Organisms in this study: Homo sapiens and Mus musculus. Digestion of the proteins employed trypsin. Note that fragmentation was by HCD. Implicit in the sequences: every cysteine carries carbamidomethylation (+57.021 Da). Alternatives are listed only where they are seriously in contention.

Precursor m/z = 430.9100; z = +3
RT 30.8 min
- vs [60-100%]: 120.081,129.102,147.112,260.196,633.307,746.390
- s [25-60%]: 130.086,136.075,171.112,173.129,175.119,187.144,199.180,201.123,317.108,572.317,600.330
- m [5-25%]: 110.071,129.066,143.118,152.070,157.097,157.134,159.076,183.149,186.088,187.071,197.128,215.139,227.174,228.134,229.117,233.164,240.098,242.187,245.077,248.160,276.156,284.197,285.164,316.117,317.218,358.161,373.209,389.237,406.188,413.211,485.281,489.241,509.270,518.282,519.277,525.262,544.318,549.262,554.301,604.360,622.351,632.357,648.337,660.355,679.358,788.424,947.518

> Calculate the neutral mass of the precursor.
1289.708 Da; that is (m/z − 1.00728) times 3.

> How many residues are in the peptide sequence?
It has 11 residues.

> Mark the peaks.
120.081 = imm. F; 129.102 = y1-H2O; 130.086 = y1-NH3; 147.112 = y1; 248.160 = y2; 285.164 = b2; 485.281 = b4; 509.270 = y4; 544.318 = a5; 554.301 = b5-H2O; 572.317 = b5; 622.351 = y5; 788.424 = y7-H2O

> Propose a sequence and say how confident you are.
QRISSPLFNTK
Estimated probability: 99%
Other candidates: none